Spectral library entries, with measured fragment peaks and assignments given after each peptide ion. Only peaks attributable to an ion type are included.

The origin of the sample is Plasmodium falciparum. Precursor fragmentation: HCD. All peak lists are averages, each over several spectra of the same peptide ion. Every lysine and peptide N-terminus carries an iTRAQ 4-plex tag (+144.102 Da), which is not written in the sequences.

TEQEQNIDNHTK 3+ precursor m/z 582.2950
110.071:12% <imm(H)>|145.107:8% <intact tag>|252.109:6% <int(NH)>|256.159:5% <y3-H2O 2+>|291.215:54% <y1>|
374.253:9% <y2-H2O>|375.200:9% <b2>|392.263:100% <y2>|436.240:4% <y6 2+>|475.264:5% <a3>|
485.246:8% <b3-H2O>|493.262:4% <y7 2+>|503.258:44% <b3>|511.313:12% <y3-H2O>|529.321:31% <y3>|
548.286:7% <y8-H2O 2+>|548.781:6% <y8-NH3 2+>|576.291:65% <precursor-H2O 3+>|576.620:92% <precursor-NH3 3+>|604.304:10% <a4>|
612.809:5% <y9-H2O 2+>|615.277:4% <b4-NH3>|625.354:4% <y4-H2O>|626.340:9% <y4-NH3>|632.301:56% <b4>|
643.366:27% <y4>|677.309:10% <b10 2+>|740.379:4% <y5-H2O>|741.366:16% <y5-NH3>|742.359:5% <y5-NH3 13C>|
758.390:33% <y5>|760.358:29% <b5>|846.403:4% <a6>|857.372:6% <b6-NH3>|871.473:6% <y6>|
874.402:39% <b6>|985.516:5% <y7>|987.483:6% <b7>|1102.507:5% <b8>
Confidence in the match: 99%

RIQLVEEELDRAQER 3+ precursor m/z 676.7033
145.108:11% <intact tag>|158.093:7% <y1-NH3>|175.119:52% <y1>|201.124:12% <int(VE-CO)>|229.119:8% <int(VE)>|
241.082:5% <int(EE-H2O)>|242.150:5% <int(IQ)>|259.092:5% <int(EE)>|271.681:8% <b3 2+>|287.136:3% <y2-NH3>|
304.162:33% <y2>|321.670:7% <y5-NH3 2+>|328.224:13% <b4 2+>|330.183:72% <y5 2+>|377.757:11% <b5 2+>|
397.269:3% <b2-NH3>|442.279:17% <b6 2+>|444.239:41% <y7 2+>|485.247:7% <y4-H2O>|499.754:7% <y8-H2O 2+>|
503.258:30% <y4>|506.800:19% <b7 2+>|508.760:43% <y8 2+>|525.328:11% <b3-NH3>|542.353:10% <b3>|
571.321:19% <b8 2+>|573.282:39% <y9 2+>|627.443:10% <a4>|638.412:12% <b4-NH3>|642.333:12% <y5-NH3>|
655.440:18% <b4>|670.699:18% <precursor-H2O 3+>|671.029:100% <precursor-NH3 3+>|685.375:4% <b10 2+>|687.335:5% <y11 2+>|
687.834:5% <y11 2+ 13C>|726.512:7% <a5>|737.480:5% <b5-NH3>|743.879:7% <y12 2+>|754.505:12% <b5>|
754.916:3% <b11-NH3 2+>|757.359:21% <y6-NH3>|763.432:8% <b11 2+>|807.904:7% <y13 2+>|808.406:8% <y13 2+ 13C>|
855.554:6% <a6>|862.976:8% <b13 2+>|864.456:33% <y14 2+>|870.442:13% <y7-NH3>|883.550:23% <b6>|
927.498:23% <b14 2+>|984.598:7% <a7>|999.485:6% <y8-NH3>|1012.594:14% <b7>|1113.641:6% <a8>|
1141.634:10% <b8>|1369.746:11% <b10>
Confidence in the match: 99%

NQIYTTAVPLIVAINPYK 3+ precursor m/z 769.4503
101.071:3% <imm(Q)>|136.076:30% <imm(Y)>|143.118:4% <int(AV-CO)>|145.109:12% <intact tag>|157.134:3% <int(AI-CO)>|
171.113:4% <int(AV)>|183.150:35% <int(PL-CO)>|184.109:2% <int(NP-CO)>|185.129:3% <int(AI)>|185.165:4% <int(IV-CO)>|
197.129:3% <int(VP)>|199.181:3% <int(LI-CO)>|200.140:3% <int(IN-CO)>|211.145:57% <int(PL)>|212.104:9% <int(NP)>|
213.160:5% <int(IV)>|227.176:2% <int(LI)>|228.135:7% <int(IN)>|259.153:4% <b1>|274.189:3% <y1-NH3>|
284.198:6% <int(IVA)>|291.216:63% <y1>|299.172:3% <int(AIN)>|310.213:3% <int(VPL)>|324.229:27% <int(PLI)>|
381.251:4% <int(AVPL)>|387.212:19% <b2>|423.298:9% <int(VPLI)>|454.280:18% <y2>|472.302:5% <a3>|
494.335:9% <int(PLIVA)>|500.297:39% <b3>|533.322:6% <y3-H2O>|551.333:100% <y3>|635.365:3% <a4>|
647.365:4% <y4-H2O>|648.349:7% <y4-NH3>|663.360:22% <b4>|665.376:43% <y4>|746.396:10% <b5-H2O>|
764.407:9% <b5>|778.461:19% <y5>|847.445:21% <b6-H2O>|849.501:20% <y6>|865.456:9% <b6>|
918.483:30% <b7-H2O>|936.494:28% <b7>|948.566:16% <y7>|1007.569:2% <a8>|1035.563:36% <b8>|
1061.650:4% <y8>|1245.703:3% <b10>|1271.789:4% <y10>
Confidence in the match: 99%